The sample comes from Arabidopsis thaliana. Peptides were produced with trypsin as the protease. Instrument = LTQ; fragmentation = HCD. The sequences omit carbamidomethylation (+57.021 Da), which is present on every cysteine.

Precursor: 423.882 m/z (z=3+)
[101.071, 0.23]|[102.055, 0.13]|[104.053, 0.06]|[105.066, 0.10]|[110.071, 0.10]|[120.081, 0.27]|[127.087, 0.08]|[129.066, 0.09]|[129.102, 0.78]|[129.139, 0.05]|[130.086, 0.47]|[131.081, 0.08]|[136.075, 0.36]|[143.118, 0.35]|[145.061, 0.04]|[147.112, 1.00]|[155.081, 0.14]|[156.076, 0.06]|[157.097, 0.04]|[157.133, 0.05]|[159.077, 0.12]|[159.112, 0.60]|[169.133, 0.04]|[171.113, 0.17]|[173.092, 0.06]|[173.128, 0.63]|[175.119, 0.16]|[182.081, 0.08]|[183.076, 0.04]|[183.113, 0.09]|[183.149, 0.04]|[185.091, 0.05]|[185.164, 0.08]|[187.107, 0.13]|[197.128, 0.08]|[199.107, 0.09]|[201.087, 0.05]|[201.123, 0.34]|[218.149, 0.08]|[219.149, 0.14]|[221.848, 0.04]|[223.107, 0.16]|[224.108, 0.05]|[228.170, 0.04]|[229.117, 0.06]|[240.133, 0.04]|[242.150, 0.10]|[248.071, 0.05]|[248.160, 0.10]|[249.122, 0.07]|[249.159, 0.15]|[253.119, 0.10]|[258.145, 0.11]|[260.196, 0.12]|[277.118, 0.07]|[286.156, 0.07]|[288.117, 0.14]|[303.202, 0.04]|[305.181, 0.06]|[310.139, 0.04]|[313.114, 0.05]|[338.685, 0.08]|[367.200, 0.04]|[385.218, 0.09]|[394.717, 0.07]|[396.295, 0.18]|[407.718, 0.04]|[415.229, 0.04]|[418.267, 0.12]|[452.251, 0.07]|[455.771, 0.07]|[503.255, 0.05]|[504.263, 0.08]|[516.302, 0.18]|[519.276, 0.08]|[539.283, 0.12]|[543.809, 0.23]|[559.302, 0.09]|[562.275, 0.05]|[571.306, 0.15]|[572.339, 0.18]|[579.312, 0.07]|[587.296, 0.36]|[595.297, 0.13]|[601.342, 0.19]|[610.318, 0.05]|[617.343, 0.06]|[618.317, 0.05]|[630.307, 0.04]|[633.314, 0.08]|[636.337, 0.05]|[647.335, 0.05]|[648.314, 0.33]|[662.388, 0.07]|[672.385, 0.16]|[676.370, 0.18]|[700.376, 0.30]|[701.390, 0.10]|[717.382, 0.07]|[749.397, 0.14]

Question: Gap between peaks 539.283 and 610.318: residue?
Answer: Gap 71.035: alanine (A), residue mass 71.037.

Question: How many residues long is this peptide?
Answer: 12 residues in total.

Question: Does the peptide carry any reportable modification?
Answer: No, there is none to report.

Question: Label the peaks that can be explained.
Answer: 147.112 (y1 +K); 248.160 (y2 +T); 452.251 (y4 +GF); 539.283 (y5 +S); 610.318 (y6 +A); 173.092 (b3++ +TDK); 129.102 (y1-H2O); 130.086 (y1-NH3); 102.055 (immonium E); 120.081 (immonium F)

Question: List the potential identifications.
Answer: TDKEVSASGFTK
Posterior probability: 99%

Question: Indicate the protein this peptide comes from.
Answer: Alpha-amylase 3, chloroplastic (AMY3, Q94A41), residues 407 to 418 (other genes whose proteins hold it: 1).

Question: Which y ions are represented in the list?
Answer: y1, y2, y4, y5 and y6.